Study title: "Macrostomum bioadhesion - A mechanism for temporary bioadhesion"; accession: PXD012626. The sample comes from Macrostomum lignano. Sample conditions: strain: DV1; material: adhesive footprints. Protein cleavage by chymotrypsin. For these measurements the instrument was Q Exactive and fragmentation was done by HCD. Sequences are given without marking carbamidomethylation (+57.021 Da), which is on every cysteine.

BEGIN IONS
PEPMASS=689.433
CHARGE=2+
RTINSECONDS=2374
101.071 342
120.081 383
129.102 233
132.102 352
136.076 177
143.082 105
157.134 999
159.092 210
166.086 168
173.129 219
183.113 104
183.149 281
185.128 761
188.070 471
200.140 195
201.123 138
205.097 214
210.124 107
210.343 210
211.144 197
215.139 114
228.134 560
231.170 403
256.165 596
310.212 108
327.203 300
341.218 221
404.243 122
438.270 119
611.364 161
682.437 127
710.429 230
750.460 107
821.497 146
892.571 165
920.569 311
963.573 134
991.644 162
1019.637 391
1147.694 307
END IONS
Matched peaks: y1 132.102, y2 231.170, b2 185.128, b3 256.165, b4 327.203, b7 611.364, b8 710.429, b9++ 404.243, b10 920.569, b11 1019.637, b12 1147.694, y3-H2O 341.218, a2 157.134, a8 682.437, a10 892.571, a11 991.644, AA internal 143.082, PI-CO internal 183.149, VQ-CO internal 200.140, PI internal 211.144, VQ internal 228.134, VPI internal 310.212, PIVQ internal 438.270, imm. Q 101.071
Sequences that fit:
* ALAAAGRVPIVQVL: confident
Molecular formula: C63H112N18O16; Matched intensity: 71%; Bonds covered: 10 of 13; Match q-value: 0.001; Measured neutral mass: 1376.851 Da